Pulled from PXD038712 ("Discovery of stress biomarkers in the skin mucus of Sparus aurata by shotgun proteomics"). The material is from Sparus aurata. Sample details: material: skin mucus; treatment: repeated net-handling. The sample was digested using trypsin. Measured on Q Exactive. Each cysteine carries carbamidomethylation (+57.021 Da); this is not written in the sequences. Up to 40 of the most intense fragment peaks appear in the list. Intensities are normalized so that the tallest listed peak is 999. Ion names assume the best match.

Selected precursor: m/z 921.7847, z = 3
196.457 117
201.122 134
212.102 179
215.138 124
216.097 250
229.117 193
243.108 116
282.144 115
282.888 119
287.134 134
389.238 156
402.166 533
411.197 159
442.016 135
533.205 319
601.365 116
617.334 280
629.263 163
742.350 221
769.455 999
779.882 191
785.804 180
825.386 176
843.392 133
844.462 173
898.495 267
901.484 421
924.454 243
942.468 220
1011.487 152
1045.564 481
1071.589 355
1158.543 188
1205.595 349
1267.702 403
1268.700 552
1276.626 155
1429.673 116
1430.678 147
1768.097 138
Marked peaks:
601.37 y5
769.46 y7 +PA
898.50 y8 +E
1045.56 y9 +F
1205.60 y10 +C
1276.63 y11 +A
629.26 b5
742.35 b6 +L
843.39 b7 +T
942.47 b8 +V
1158.54 b10 +SE
825.39 b7-H2O
924.45 b8-H2O
1011.49 b9-H2O
201.12 int TV
215.14 int LT
216.10 int TN
243.11 int NQ
287.13 int TNA
411.20 int PANQ
First choice: AYHEQLTVSEITNACFEPANQLVK isolated at M+1
Match confidence: likely
Also possible: AYHEQLTVSEITN[Deamidated]ACFEPANQLVK, long shot
Either deamidation, or the instrument picked a heavier isotope.
Observed mass: 2762.332 Da (M+1 peak)